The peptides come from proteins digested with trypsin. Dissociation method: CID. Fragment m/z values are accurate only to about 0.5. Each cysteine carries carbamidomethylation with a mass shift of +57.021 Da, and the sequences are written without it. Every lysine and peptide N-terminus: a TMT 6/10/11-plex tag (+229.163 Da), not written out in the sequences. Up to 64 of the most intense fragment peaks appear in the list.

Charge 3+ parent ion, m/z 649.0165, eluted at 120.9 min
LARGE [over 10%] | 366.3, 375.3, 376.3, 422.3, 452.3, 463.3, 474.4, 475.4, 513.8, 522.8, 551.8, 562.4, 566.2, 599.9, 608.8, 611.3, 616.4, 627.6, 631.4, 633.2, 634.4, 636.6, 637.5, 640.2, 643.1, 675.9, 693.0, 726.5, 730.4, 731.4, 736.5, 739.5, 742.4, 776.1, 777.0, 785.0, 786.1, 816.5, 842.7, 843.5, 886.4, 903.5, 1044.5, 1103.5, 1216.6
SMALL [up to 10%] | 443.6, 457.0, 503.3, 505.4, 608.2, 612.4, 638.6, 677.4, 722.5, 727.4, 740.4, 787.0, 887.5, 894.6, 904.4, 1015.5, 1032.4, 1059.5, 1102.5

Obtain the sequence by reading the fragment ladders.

The 3+ precursor ion, m/z 649.0165, has neutral mass 1944.028 Da.

Start at 19.018 (water plus a proton) and follow the y series from the C-terminus:
y ion 375.3: +356.3 = unidentified residues
y ion 474.4: +99.1 = V
y ion 611.3: +136.9 = H
y ion 739.5: +128.2 = Q
y ion 886.4: +146.9 = F
y ion 1015.5: +129.1 = E
y ion 1102.5: +87.0 = S
Intact peptide (MH+) less the final y ion: 842.5 = unidentified residues

b series (read from the N-terminus; start 1.007, a proton):
b ion 503.3: +502.3 = tentatively C(+57.02) + L/I, or S + W, after taking off the terminal +229.16, order unknown
b ion 616.4: +113.1 = L/I
b ion 730.4: +114.0 = N
b ion 1059.5: +329.1 = unidentified residues

From b 730.4, y 1102.5 and the neutral mass: 113.1 = L/I

The steps fix [502.3 Da]LNLSEFQHV[356.3 Da], where a mass stands for residues that they leave open. L = Leu or Ile.

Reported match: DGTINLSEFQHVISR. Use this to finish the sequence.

502.3 Da is (tmt)-DGT, whose residues add up to 502.259.
356.3 Da is ISR, whose residues add up to 356.217.
The whole peptide comes to 1944.027 Da, against 1944.028 measured.

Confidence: 99%
Identified fragments: y3 375.3 | y4 474.4 | y5 611.3 | y6 739.5 | y7 886.4 | y7^2 443.6 | y8 1015.5 | y9 1102.5 | y9^2 551.8 | b3 503.3 | b4 616.4 | b5 730.4 | b8 1059.5 | b11^2 736.5 | b12^2 786.1 | b13^2 842.7 | b7-H2O^2 457.0 | p-H2O^3 643.1 | y5 13C 612.4 | y7 13C 887.5